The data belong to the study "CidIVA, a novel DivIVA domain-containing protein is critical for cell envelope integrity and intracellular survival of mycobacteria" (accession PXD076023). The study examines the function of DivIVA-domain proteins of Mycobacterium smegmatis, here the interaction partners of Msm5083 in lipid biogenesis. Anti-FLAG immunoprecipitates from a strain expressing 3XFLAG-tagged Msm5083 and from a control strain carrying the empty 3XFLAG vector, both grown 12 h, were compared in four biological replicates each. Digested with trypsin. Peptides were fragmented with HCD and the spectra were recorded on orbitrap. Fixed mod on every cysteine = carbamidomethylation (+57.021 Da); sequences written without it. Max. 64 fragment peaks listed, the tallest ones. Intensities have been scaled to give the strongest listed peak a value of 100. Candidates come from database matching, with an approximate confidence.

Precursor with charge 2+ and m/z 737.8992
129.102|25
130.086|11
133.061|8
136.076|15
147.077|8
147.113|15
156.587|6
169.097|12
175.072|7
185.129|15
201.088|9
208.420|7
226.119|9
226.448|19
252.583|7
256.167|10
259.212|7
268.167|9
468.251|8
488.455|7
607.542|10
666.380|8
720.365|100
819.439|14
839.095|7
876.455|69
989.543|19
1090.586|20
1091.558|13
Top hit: LAAETLGVPTSPYR (almost certain)
Backbone bonds with an ion: 7 of 13; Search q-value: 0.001; Precursor neutral mass: 1473.784 Da; Stretches of unproven order: L1-A2, P9-R14
Interpreted peaks: immonium Y = 136.076 | b2 = 185.129 | int AE = 201.088 | b3 = 256.167 | b5-H2O = 468.251 | y6 = 720.365 | y7 = 819.439 | y8 = 876.455 | y9 = 989.543 | y10 = 1090.586